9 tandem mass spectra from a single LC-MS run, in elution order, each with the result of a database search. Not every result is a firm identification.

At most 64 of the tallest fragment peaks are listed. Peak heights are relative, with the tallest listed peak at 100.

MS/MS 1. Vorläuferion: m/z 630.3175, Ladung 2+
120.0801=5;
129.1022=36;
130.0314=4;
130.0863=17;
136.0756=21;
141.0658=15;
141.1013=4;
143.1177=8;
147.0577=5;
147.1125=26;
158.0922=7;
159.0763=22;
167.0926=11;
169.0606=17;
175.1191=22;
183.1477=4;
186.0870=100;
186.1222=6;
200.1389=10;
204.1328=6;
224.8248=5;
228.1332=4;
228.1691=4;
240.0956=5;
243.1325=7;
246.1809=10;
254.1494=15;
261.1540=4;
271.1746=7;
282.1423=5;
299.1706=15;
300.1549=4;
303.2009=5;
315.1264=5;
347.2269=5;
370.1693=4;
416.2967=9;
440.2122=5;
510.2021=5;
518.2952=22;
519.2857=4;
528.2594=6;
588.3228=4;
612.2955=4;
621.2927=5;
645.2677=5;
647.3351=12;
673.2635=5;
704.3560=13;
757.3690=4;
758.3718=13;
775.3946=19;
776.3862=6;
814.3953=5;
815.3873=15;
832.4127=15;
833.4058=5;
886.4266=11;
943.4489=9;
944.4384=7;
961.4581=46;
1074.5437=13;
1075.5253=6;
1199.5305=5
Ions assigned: 186.0870 = b2+, 961.4581 = y8+, 129.1022 = y1-H2O+, 147.1125 = y1+, 518.2952 = y5+, 169.0606 = b2-NH3+, 130.0863 = y1-NH3+, 815.3873 = y7-NH3+, 832.4127 = y7+, 299.1706 = b3+, 1074.5437 = y9+, 704.3560 = y6+, 200.1389 = int(NI-CO), 246.1809 = y2+, 943.4489 = y8-H2O+, 158.0922 = a2+, 271.1746 = a3+, 944.4384 = y8-NH3+, 243.1325 = int(IE), 347.2269 = y3+, 282.1423 = b3-NH3+, 228.1332 = int(NI), 228.1691 = y2-H2O+
Proposed peptides: {"ANIEQE[+57.0215]GNTVK": "medium, 65%", "ANIE[+57.0215]QEGNTVK": "very low, 5%", "something else": "very low, 30%"}

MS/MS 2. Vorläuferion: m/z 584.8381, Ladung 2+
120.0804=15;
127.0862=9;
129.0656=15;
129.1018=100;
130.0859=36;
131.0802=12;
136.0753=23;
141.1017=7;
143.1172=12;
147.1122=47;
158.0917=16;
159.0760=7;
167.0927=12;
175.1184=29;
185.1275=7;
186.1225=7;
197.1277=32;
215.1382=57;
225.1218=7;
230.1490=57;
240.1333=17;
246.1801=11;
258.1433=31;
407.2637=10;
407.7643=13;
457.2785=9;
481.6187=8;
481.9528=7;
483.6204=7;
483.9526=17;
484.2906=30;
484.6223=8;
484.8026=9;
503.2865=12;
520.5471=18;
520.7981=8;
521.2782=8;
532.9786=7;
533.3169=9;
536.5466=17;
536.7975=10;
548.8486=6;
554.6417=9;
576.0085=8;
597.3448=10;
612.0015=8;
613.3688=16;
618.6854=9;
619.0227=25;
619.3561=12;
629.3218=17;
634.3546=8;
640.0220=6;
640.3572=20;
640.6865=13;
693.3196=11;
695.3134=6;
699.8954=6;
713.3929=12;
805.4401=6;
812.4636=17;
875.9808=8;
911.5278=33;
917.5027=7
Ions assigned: 129.1018 = y1-H2O+, 230.1490 = a2+, 147.1122 = y1+, 130.0859 = y1-NH3+, 911.5278 = y9+, 258.1433 = b2+, 812.4636 = y8+, 240.1333 = b2-H2O+, 713.3929 = y7+, 131.0802 = a1+, 159.0760 = b1+
Proposed peptides: {"[+57.0215]-TVVVSTAHGLK": "fairly high, 85%", "something else": "very low, 15%"}

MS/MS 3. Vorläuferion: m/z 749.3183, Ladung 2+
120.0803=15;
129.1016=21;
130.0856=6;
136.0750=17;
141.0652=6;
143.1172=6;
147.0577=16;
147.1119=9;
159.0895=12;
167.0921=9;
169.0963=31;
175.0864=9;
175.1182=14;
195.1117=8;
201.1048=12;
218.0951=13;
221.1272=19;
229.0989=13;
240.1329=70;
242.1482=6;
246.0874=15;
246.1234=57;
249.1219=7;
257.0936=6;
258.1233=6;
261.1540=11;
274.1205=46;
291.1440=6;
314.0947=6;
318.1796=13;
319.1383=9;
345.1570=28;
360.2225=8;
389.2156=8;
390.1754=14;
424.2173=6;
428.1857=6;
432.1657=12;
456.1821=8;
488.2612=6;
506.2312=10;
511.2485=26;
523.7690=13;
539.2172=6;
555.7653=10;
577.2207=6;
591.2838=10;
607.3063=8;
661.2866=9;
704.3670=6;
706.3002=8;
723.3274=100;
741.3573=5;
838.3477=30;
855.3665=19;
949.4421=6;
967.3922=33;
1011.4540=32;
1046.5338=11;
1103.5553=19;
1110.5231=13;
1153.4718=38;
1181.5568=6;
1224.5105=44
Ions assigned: 723.3274 = y6+, 246.1234 = a2+, 274.1205 = b2+, 1224.5105 = y10+, 1153.4718 = y9+, 967.3922 = y8+, 838.3477 = y7+, 345.1570 = b3+, 511.2485 = y4+, 129.1016 = y1-H2O+, 136.0750 = Imm-Y, 246.0874 = int(C[+71.0371]A), 218.0951 = int(C[+71.0371]A-CO), 159.0895 = Imm-W, 432.1657 = int(C[+71.0371]AW), 147.1119 = y1+, 706.3002 = y6-NH3+, 577.2207 = int(PDSNY), 424.2173 = y3+, 130.0856 = y1-NH3+, 258.1233 = int(AW)
Proposed peptides: {"VC[+71.0371]AWEDPDSNYK": "medium, 75%", "something else": "very low, 25%"}

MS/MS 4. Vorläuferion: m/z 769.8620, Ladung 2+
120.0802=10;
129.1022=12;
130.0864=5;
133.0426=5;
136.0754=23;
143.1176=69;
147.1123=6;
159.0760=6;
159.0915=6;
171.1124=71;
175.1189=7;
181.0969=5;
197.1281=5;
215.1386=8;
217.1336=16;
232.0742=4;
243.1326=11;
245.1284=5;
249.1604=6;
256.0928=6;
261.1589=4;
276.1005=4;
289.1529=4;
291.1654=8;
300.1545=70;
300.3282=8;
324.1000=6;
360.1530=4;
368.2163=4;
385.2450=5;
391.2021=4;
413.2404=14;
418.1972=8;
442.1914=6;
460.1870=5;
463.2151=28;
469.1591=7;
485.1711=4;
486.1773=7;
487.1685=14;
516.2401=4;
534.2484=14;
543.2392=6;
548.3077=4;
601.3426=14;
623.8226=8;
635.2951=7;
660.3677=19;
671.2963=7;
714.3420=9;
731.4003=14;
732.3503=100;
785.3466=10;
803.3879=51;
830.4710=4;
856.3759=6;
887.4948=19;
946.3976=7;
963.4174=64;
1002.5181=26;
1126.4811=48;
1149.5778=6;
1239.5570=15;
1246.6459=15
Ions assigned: 732.3503 = y7+, 171.1124 = b2+, 300.1545 = b3+, 143.1176 = a2+, 963.4174 = y9+, 803.3879 = y8+, 1126.4811 = y10+, 463.2151 = y4+, 136.0754 = Imm-Y, 1239.5570 = y11+, 534.2484 = y5+, 413.2404 = b4+, 129.1022 = y1-H2O+, 243.1326 = int(IE), 714.3420 = y7-H2O+, 291.1654 = y3+, 215.1386 = int(IE-CO), 946.3976 = y9-NH3+, 635.2951 = y6+, 442.1914 = int(PTAD[+57.0215]), 324.1000 = int(YC[+57.0215]), 147.1123 = y1+, 130.0864 = y1-NH3+, 133.0426 = Imm-C(cam), 385.2450 = a4+, 232.0742 = int(C[+57.0215]A), 516.2401 = y5-H2O+
Proposed peptides: {"GIELYC[+57.0215]APTAD[+57.0215]GSK": "medium, 75%", "something else": "very low, 25%"}

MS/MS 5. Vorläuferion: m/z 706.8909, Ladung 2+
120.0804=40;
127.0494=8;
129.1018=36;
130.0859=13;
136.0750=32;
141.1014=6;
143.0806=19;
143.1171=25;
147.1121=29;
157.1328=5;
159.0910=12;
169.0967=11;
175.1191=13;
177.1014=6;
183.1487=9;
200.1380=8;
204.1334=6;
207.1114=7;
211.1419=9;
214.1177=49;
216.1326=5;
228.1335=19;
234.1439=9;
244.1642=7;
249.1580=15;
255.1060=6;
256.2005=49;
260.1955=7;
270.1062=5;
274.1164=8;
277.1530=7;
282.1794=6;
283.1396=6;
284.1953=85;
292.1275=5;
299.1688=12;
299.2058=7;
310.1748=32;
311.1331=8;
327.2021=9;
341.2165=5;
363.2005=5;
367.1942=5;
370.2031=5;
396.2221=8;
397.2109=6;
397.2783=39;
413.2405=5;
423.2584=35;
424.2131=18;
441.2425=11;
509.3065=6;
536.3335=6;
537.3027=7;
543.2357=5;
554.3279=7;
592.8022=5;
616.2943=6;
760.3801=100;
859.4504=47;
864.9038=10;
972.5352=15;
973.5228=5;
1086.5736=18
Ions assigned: 760.3801 = y8+, 214.1177 = b3+, 859.4504 = y9+, 129.1018 = y1-H2O+, 147.1121 = y1+, 143.0806 = b2+, 424.2131 = b5-NH3+, 1086.5736 = y11+, 972.5352 = y10+, 130.0859 = y1-NH3+, 299.1688 = int(ALN), 441.2425 = b5+, 327.2021 = b4+, 200.1380 = y2-H2O+, 299.2058 = a4+, 537.3027 = b6-NH3+, 554.3279 = b6+, 543.2357 = int(PTS[+27.9949]TGA), 341.2165 = int(LNI)
Proposed peptides: {"AAALNIVPTS[+27.9949]TGAAK": "low, 45%", "AAALNIVPT[+27.9949]STGAAK": "very low, 20%", "AAALNIVPTST[+27.9949]GAAK": "very low, 20%", "something else": "very low, 15%"}

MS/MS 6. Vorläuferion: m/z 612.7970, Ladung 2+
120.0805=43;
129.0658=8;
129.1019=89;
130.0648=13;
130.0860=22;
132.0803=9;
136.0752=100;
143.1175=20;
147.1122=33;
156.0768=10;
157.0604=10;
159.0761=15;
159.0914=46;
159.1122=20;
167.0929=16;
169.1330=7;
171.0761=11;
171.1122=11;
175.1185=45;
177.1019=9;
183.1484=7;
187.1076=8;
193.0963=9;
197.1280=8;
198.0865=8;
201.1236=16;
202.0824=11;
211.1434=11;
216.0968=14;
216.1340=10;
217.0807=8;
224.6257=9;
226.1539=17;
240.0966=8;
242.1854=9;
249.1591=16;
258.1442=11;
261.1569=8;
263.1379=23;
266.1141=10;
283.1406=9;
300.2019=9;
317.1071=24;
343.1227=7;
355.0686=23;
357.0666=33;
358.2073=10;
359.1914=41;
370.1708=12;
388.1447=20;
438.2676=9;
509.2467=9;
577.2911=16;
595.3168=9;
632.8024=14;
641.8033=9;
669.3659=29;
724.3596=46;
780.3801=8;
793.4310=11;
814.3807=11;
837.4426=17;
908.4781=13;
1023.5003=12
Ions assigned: 724.3596 = y6+, 175.1185 = y1+, 120.0805 = Imm-F, 317.1071 = b3+, 388.1447 = b4+, 837.4426 = y7+, 577.2911 = y5+, 908.4781 = y8+, 1023.5003 = y9+, 202.0824 = b2+
Proposed peptides: {"[+57.0215]-SGDAIFSSIDR": "medium, 65%", "something else": "very low, 35%"}

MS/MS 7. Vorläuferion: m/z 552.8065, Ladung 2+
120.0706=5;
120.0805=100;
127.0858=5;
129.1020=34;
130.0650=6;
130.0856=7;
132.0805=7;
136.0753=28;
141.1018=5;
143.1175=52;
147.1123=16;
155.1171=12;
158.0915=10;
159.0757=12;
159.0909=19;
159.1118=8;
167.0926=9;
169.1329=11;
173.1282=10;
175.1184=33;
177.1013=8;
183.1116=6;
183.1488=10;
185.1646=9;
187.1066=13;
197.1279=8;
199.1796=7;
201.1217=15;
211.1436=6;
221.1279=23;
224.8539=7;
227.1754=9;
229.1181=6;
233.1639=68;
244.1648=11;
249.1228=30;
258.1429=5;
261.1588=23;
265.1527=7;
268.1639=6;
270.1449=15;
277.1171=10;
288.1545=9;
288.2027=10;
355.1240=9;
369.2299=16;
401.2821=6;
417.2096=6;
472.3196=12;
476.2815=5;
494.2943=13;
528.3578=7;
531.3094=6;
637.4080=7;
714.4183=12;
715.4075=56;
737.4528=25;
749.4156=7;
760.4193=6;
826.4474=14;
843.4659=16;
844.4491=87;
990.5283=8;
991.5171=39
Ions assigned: 120.0805 = Imm-F, 844.4491 = y7+, 233.1639 = a2+, 715.4075 = y6+, 991.5171 = y8+, 175.1184 = y1+, 249.1228 = int(FE-CO), 261.1588 = b2+, 472.3196 = y4+, 288.2027 = y2+, 277.1171 = int(FE), 158.0915 = y1-NH3+, 227.1754 = int(LL), 199.1796 = int(LL-CO), 401.2821 = y3+
Proposed peptides: {"IFEGE[+57.0215]ALLR": "medium, 70%", "something else": "very low, 30%"}

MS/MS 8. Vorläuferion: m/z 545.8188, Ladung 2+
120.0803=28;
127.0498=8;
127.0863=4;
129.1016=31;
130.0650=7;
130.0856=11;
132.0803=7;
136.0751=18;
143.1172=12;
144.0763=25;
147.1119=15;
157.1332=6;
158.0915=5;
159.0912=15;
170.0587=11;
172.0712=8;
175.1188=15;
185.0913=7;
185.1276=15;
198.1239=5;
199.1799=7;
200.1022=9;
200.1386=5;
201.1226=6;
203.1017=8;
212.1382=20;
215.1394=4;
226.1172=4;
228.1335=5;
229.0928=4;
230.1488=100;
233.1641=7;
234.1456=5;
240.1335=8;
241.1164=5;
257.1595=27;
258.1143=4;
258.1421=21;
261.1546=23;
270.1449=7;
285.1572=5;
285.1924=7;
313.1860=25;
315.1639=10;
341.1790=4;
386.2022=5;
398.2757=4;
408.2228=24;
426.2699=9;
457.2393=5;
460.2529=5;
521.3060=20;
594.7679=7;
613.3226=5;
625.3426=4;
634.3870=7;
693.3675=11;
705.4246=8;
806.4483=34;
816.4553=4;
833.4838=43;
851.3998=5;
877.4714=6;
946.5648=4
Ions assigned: 230.1488 = a2+, 833.4838 = y8+, 129.1016 = y1-H2O+, 120.0803 = Imm-F, 313.1860 = int(LGAA), 408.2228 = y3+, 261.1546 = y2+, 258.1421 = b2+, 521.3060 = y4+, 185.1276 = int(AI), 147.1119 = y1+, 130.0856 = y1-NH3+, 315.1639 = b3+, 200.1022 = int(GAA), 705.4246 = y6+, 240.1335 = b2-H2O+, 634.3870 = y5+, 157.1332 = int(AI-CO), 386.2022 = b4+, 457.2393 = b5+, 946.5648 = y9+, 816.4553 = y8-NH3+
Proposed peptides: {"[+57.0215]-SLGAAIIFNK": "medium, 80%", "something else": "very low, 20%"}

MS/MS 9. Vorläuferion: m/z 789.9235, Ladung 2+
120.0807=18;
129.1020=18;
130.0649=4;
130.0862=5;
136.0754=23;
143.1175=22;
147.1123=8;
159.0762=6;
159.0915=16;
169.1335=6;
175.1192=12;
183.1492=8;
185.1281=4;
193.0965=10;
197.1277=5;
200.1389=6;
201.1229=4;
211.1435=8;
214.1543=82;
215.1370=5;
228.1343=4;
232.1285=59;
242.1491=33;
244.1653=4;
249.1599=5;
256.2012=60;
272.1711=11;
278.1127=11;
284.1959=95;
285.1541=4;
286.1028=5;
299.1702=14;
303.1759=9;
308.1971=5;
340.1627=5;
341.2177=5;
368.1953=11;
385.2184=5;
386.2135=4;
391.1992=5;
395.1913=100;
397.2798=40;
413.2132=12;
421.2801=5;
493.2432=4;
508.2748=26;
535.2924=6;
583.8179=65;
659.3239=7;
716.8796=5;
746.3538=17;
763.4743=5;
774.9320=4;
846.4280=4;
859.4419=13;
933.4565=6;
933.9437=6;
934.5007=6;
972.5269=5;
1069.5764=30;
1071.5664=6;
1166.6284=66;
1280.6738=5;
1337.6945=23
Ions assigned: 214.1543 = a2+, 1166.6284 = y10+, 583.8179 = y10++, 242.1491 = b2+, 1069.5764 = y9+, 1337.6945 = y12+, 746.3538 = y6+, 159.0915 = Imm-W, 299.1702 = b3+, 859.4419 = y7+, 175.1192 = y1+, 413.2132 = b4+, 272.1711 = y2+, 659.3239 = y5+, 535.2924 = y9++, 1280.6738 = y11+, 972.5269 = y8+, 385.2184 = a4+, 716.8796 = y13-H2O++, 421.2801 = int(PPLL), 308.1971 = int(PPL), 285.1541 = int(LGN), 386.2135 = y3+, 493.2432 = b5-NH3+
Proposed peptides: {"[+57.0215]-ALGNPPLLSSWNPR": "medium, 65%", "something else": "very low, 35%"}

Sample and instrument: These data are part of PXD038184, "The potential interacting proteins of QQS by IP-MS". In terms of species, the sample is from Arabidopsis thaliana. Sample conditions: material: anthers; time: flower stage 12-15; extract: immunoprecipitate. The peptides come from proteins digested with trypsin. The spectra come from LTQ, and fragmentation was by HCD.